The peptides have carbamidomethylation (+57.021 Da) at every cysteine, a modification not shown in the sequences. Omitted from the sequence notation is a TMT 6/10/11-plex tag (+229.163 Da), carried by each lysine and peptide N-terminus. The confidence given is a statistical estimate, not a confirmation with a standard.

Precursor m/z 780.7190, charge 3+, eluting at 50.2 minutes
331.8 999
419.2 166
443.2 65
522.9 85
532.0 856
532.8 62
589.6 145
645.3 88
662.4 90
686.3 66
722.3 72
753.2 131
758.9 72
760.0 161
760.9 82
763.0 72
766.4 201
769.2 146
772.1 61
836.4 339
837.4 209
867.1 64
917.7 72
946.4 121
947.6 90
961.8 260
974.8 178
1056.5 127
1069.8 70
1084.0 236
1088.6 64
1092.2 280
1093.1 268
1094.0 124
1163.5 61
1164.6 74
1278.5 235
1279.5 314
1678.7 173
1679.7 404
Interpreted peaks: 331.8 = y5^2; 419.2 = y3; 522.9 = y9-H2O^2; 532.0 = y9^2; 589.6 = y10^2; 645.3 = y5-NH3 or y11-NH3^2; 662.4 = y5; 722.3 = b5; 753.2 = y13^2; 836.4 = b6; 837.4 = b6+i; 867.1 = y16^2; 917.7 = y17^2; 946.4 = y8-NH3; 947.6 = y8-NH3+i; 961.8 = b16^2; 974.8 = y18^2; 1163.5 = b9; 1278.5 = b10; 1678.7 = b14
Peptide candidates:
#1 YNTGGNPTEDVSVN[Deamidated]SRPFR	confident, 99%
Elemental formula: C97[13C]4H155N28[15N]O35
Theoretical neutral mass: 2339.1345 Da
Precursor error: +0.3 ppm
Share of listed intensity explained: 60%
Bonds covered: 9 of 18
Source protein: FYN-binding protein 1 (FYB1, O15117)
Residues: 4-22

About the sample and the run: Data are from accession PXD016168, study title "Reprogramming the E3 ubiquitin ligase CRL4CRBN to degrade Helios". This one is from Homo sapiens. Conditions of this sample: run type: fraction series; strain: Jurkat; material: cells; health: T-cell acute lymphoblastic leukemia cell line; time: 4 hours; tmt channels: vehicle (DMSO) x3, ALV1 1 µM, ALV2 1 µM; fraction: 5. Digestion protease: trypsin. Recorded with CID fragmentation (instrument: Orbitrap Fusion Lumos). Fragment tolerance: 0.5 m/z.